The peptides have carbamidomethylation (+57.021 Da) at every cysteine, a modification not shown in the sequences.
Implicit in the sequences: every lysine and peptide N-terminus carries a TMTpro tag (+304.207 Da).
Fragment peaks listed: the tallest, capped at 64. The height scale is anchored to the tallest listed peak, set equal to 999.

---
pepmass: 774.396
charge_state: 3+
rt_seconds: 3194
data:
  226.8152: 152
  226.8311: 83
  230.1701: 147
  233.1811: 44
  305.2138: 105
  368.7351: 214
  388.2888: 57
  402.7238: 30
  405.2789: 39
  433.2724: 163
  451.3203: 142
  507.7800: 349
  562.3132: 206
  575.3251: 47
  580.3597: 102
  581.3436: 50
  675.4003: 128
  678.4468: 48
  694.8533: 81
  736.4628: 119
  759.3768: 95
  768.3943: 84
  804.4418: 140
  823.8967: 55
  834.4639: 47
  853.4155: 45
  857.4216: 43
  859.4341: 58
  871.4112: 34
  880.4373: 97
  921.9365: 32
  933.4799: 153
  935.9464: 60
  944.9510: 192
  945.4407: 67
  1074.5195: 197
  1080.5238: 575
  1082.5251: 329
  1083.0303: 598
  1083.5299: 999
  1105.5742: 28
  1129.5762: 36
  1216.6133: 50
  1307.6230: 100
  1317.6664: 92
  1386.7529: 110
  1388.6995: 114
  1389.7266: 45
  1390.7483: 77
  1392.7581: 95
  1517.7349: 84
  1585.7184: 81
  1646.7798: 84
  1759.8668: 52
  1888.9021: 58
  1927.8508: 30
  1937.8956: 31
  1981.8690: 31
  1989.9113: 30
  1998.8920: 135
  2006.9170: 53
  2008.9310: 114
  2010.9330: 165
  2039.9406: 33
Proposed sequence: QQ(+0.98)IEEATSDYDREK
Estimated confidence: 95%
Theoretical neutral mass: 2320.1680 Da; Intensity explained: 43%; Cleavages seen: 12 of 13; Neutral mass: 2320.166 Da; Order taken from the database: Y10-D11
Peaks accounted for: y1+ (451.3203), y2+ (580.3597), y3+ (736.4628), y3++ (368.7351), y5++ (507.7800), y6+ (1129.5762), y7+ (1216.6133), y8+ (1317.6664), y9+ (1388.6995), y9++ (694.8533), y10+ (1517.7349), y10++ (759.3768), y11+ (1646.7798), y11++ (823.8967), y12+ (1759.8668), y12++ (880.4373), y13+ (1888.9021), y13++ (944.9510), b1+ (433.2724), b2+ (562.3132), b3+ (675.4003), b4+ (804.4418), b5+ (933.4799), b7+ (1105.5742), b9+ (1307.6230), b11+ (1585.7184), b12++ (871.4112), b13++ (935.9464), y4-NH3+ (834.4639), a1+ (405.2789), prec-H2O+++ (768.3943), cleaved tag (305.2138)

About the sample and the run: Digestion was done with trypsin. Instrument = Orbitrap Fusion Lumos.